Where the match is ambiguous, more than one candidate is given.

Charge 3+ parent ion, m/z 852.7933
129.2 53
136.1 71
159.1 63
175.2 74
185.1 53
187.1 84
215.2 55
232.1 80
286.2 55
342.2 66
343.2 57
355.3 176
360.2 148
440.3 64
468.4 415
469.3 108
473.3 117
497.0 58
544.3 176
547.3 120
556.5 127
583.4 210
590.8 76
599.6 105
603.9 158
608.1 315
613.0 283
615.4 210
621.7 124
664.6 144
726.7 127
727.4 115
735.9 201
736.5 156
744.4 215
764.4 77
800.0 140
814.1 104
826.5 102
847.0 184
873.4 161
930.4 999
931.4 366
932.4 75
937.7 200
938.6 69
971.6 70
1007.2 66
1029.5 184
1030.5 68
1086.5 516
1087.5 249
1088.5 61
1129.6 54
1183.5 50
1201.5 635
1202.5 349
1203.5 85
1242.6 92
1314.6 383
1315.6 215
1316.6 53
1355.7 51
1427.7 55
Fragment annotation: 175.2 (y1 +R) | 232.1 (y2 +G) | 360.2 (y3 +Q) | 473.3 (y4 +I) | 544.3 (y5 +A) | 615.4 (y6 +A) | 744.4 (y7 +E) | 873.4 (y8 +E) | 930.4 (y9 +G) | 1029.5 (y10 +V) | 1086.5 (y11 +G) | 1201.5 (y12 +D) | 1314.6 (y13 +I) | 1427.7 (y14 +I) | 355.3 (b3 +RVV) | 468.4 (b4 +I) | 583.4 (b5 +N[Deamidated]) | 826.5 (b7 +KD) | 1129.6 (b10 +TTT) | 1242.6 (b11 +I) | 621.7 (b11++) | 1355.7 (b12 +I) | 735.9 (b13++ +D) | 764.4 (b14++ +G) | 814.1 (b15++ +V) | 971.6 (b18++ +GEE) | 1007.2 (b19++ +A) | 215.2 (y2-NH3) | 342.2 (y3-H2O) | 1183.5 (y12-H2O) | 440.3 (a4) | 847.0 (precursor-H2O+++) | 469.3 (b4 M+1) | 931.4 (y9 M+1) | 1030.5 (y10 M+1) | 1087.5 (y11 M+1) | 1202.5 (y12 M+1) | 1315.6 (y13 M+1)
Plausible peptides:
* RVVIN[Deamidated]KDTTTIIDGVGEEAAIQGR | fairly confident
Calculated mass: 2555.3555 Da
Precursor mass error: +1.0 ppm

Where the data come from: The proteins had been digested by trypsin. Instrument = Orbitrap Fusion; fragmentation = HCD. MS2 resolution: low (0.5 m/z tolerance).